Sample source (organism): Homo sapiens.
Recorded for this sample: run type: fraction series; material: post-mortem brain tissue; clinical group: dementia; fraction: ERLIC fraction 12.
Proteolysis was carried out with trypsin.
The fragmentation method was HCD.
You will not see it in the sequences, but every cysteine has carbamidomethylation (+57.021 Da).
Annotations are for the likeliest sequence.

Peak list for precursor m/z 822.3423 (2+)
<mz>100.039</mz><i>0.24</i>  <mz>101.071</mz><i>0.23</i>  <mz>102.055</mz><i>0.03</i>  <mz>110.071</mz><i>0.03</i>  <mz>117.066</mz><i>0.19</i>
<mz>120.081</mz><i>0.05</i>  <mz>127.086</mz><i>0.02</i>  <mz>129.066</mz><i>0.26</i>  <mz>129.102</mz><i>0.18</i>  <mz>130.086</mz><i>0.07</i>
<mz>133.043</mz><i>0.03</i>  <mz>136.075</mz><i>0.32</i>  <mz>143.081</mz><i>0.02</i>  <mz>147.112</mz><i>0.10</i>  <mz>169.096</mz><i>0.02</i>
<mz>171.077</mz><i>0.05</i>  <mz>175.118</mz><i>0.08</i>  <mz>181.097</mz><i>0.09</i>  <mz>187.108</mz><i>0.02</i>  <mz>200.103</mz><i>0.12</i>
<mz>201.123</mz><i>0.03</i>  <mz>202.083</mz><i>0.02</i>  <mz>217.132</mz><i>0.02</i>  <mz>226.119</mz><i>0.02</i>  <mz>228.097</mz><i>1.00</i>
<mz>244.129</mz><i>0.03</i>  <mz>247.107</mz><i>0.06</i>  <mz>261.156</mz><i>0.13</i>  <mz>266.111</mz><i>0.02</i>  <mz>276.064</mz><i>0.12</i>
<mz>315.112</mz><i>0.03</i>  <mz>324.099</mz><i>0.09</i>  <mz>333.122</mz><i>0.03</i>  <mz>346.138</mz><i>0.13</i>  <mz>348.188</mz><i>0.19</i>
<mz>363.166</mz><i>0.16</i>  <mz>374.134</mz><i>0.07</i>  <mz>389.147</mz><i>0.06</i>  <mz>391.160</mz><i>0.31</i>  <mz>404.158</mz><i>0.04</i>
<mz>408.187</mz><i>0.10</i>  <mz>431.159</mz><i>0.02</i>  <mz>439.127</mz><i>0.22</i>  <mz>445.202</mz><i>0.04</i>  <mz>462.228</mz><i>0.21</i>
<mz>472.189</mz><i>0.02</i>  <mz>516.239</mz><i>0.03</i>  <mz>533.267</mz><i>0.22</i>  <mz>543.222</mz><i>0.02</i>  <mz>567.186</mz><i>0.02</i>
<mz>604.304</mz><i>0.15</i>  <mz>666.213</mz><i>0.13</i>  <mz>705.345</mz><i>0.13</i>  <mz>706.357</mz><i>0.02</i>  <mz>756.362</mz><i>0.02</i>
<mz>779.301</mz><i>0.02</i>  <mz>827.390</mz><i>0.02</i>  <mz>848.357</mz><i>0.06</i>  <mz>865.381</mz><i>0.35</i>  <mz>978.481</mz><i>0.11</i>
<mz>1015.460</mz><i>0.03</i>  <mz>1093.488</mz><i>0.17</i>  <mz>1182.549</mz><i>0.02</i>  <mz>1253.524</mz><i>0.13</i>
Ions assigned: y1 at 147.11 | y2 at 261.16 | y3 at 348.19 | y4 at 462.23 | y5 at 533.27 | y6 at 604.30 | y7 at 705.35 | y8 at 865.38 | y10 at 1093.49 | y11 at 1253.52 | b1 at 100.04 | b2 at 228.10 | b3 at 391.16 | b5 at 666.21 | b6 at 779.30 | y1-H2O at 129.10 | y1-NH3 at 130.09 | y2-NH3 at 244.13 | y4-NH3 at 445.20 | y5-NH3 at 516.24 | y8-NH3 at 848.36 | b3-NH3 at 374.13 | a2 at 200.10 | a3 at 363.17 | internal AA at 143.08 | internal NS at 202.08 | internal CD at 276.06 | internal CTA-H2O at 315.11 | internal YC at 324.10 | internal CTA at 333.12 | internal CDI at 389.15 | internal CTAA at 404.16 | internal YCD at 439.13 | internal QYCD at 567.19 | imm. Q at 101.07 | imm. C(cam) at 133.04 | imm. Y at 136.08
Matches: {"(+42.01)-GQYCDICTAANSNK": 0.99}
Modified residues: acetylation on the N-terminus
Elemental formula: C65H102N20O26S2
Calculated mass: 1642.6716 Da
Precursor error: -0.9 ppm
Share of listed intensity explained: 78%
From protein: Laminin subunit alpha-5 (LAMA5, O15230)
Protein positions: 100-113
Taxon: Homo sapiens
Observed mass: 1642.670 Da
Order taken from the database: none